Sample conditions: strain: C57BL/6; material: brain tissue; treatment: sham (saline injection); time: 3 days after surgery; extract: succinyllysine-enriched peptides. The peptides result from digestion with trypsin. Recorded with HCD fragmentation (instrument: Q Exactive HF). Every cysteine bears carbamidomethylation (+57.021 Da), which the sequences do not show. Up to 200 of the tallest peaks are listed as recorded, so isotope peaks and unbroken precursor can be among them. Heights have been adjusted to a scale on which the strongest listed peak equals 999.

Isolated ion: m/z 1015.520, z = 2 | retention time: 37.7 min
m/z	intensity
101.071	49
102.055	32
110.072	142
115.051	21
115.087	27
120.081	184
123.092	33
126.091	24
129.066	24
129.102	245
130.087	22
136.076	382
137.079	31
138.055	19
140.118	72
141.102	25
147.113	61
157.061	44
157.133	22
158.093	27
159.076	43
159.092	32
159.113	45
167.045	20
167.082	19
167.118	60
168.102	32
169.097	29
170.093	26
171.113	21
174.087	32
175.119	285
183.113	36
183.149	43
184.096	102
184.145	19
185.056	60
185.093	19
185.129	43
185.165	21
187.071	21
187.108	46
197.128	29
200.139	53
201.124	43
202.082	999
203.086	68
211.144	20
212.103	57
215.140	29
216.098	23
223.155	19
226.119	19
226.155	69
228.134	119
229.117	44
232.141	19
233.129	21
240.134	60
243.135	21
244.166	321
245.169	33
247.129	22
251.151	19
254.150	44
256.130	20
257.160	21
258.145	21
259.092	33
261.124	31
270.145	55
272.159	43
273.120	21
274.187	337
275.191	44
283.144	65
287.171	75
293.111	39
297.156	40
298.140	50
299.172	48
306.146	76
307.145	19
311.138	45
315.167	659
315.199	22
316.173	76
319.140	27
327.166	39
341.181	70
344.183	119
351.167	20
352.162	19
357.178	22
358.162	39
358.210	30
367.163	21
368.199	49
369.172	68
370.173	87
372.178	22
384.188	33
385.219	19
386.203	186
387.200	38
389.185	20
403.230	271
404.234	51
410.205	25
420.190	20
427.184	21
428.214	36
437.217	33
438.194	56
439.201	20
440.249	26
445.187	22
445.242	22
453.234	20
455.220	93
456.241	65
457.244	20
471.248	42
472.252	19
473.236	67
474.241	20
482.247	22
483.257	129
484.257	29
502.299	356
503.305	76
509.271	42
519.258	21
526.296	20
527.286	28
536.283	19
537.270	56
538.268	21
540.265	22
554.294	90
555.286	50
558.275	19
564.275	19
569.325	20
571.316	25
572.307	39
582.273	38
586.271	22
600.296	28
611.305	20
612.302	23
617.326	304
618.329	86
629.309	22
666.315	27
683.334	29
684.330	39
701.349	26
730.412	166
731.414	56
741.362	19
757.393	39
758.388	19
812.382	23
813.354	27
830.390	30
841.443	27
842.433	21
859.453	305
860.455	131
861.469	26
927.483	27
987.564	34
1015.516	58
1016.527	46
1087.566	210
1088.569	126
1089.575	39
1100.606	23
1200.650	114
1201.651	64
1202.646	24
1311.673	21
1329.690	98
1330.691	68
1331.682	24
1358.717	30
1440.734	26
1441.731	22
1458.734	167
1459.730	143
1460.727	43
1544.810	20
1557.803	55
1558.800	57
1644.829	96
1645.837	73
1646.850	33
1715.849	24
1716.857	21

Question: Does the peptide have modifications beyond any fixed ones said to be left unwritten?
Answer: Affirmative: succinylation on K10.

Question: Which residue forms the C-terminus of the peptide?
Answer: Arginine [R].

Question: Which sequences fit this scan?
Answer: SNLASVEELK[Succinyl]EIDVEVR
Probability correct: 90%

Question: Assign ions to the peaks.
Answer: 102.055: Imm-E, 157.133: int(LA-28), 158.093: y1-17, 159.076: int(AS), 159.113: int(SV-28), 169.097: int(SV-18), 174.087: a2, 175.119: y1, 185.056: b2-17, 185.129: int(LA), 187.108: int(SV), 200.139: int(NL-28), 201.124: int(VE-28), 202.082: b2, 203.086: b2 isotope, 215.140: int(EL-28), 228.134: int(NL), 229.117: int(VE), 240.134: int(ASV-18), 243.135: int(EL), 254.150: int(LAS-18), 257.160: y2-17, 258.145: int(ASV), 259.092: int(EE), 272.159: int(LAS), 274.187: y2, 275.191: y2 isotope, 287.171: a3, 297.156: b3-18, 298.140: b3-17, 299.172: int(NLA), 315.167: b3, 316.173: b3 isotope, 358.162: int(K[Succinyl]E), 358.210: a4, 372.178: int(EEL), 385.219: y3-18, 386.203: b4, 403.230: y3, 404.234: y3 isotope, 445.242: a5, 453.234: int(ELK[Succinyl]-18), 471.248: int(ELK[Succinyl]), 472.252: int(ELK[Succinyl]) isotope, 473.236: b5, 474.241: b5 isotope, 502.299: y4, 503.305: y4 isotope, 554.294: b6-18, 572.307: b6, 586.271: int(K[Succinyl]EID), 600.296: y5-17, 617.326: y5, 618.329: y5 isotope, 683.334: b7-18, 701.349: b7, 730.412: y6, 731.414: y6 isotope, 812.382: b8-18, 830.390: b8, 841.443: y7-18, 842.433: y7-17, 859.453: y7, 860.455: y7 isotope, 1015.516: prec^2+, 1087.566: y8, 1088.569: y8 isotope, 1089.575: y8 2nd isotope, 1200.650: y9, 1201.651: y9 isotope, 1202.646: y9 2nd isotope, 1311.673: y10-18, 1329.690: y10, 1330.691: y10 isotope, 1440.734: y11-18, 1441.731: y11-18 isotope, 1458.734: y11, 1459.730: y11 isotope, 1460.727: y11 2nd isotope, 1557.803: y12, 1558.800: y12 isotope, 1644.829: y13, 1645.837: y13 isotope, 1646.850: y13 2nd isotope

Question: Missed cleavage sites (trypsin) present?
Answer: None.

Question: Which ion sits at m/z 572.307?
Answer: m/z 572.307 is due to b6, that is, the first 6 residues (SNLASV), charge 1+.

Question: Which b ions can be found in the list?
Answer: b2, b3, b4, b5, b6, b7 and b8.

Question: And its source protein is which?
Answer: Pyruvate dehydrogenase E1 component subunit alpha, somatic form, mitochondrial (Pdha1, P35486), residues 327 to 343.